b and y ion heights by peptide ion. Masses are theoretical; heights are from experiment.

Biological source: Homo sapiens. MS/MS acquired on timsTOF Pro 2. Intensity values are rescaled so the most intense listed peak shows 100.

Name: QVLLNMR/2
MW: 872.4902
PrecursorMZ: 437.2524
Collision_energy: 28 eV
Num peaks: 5
306.159 42 y2
420.202 82 y3
533.286 100 y4
646.370 81 y5
745.439 4 y6

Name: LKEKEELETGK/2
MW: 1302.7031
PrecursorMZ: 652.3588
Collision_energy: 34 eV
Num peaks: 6
499.324 92 b4
628.366 100 b5
676.351 91 y6
805.394 51 y7
1062.531 98 y9
1100.583 67 b9

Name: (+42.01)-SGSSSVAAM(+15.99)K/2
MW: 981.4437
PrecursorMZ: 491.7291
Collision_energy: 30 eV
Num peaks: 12
274.103 99 b3
294.148 48 y2
361.135 67 b4
365.185 73 y3
436.222 14 y4
448.167 72 b5
535.291 90 y5
622.323 100 y6
689.310 98 b8
709.355 74 y7
796.387 28 y8
853.408 34 y9

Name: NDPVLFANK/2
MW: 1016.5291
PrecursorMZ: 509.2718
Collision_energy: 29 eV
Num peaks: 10
327.130 27 b3
332.193 54 y3
426.198 34 b4
479.261 57 y4
539.282 42 b5
592.345 100 y5
686.351 14 b6
691.414 30 y6
788.466 35 y7
903.493 9 y8

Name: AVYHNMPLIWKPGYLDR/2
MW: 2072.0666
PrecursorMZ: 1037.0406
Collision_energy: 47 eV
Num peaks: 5
585.278 94 b5
848.462 65 y7
1034.542 100 y8
1039.539 77 b9
1357.763 61 y11

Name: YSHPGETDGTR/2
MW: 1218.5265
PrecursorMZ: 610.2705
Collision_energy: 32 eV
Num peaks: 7
333.188 79 y3
388.162 61 b3
485.214 84 b4
549.263 60 y5
735.327 62 y7
832.380 100 y8
969.438 6 y9

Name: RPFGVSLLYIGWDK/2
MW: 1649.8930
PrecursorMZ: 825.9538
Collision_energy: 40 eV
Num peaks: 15
262.140 100 y2
448.219 47 y3
505.241 65 y4
557.319 29 b5
618.325 55 y5
644.352 40 b6
757.436 38 b7
781.388 63 y6
870.520 47 b8
894.472 32 y7
1033.583 72 b9
1094.588 52 y9
1146.667 46 b10
1203.688 42 b11
1389.768 68 b12

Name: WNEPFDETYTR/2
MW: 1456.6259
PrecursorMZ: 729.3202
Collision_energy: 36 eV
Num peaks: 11
301.130 50 b2
430.172 35 b3
439.230 100 y3
540.278 53 y4
669.320 51 y5
784.347 52 y6
931.416 33 y7
1028.468 66 y8
1157.511 25 y9
1271.554 47 y10
1283.521 38 b10

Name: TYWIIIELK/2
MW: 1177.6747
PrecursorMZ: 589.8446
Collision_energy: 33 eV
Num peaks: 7
389.239 23 y3
451.198 52 b3
502.324 42 y4
615.408 80 y5
728.492 84 y6
914.571 100 y7
1077.634 33 y8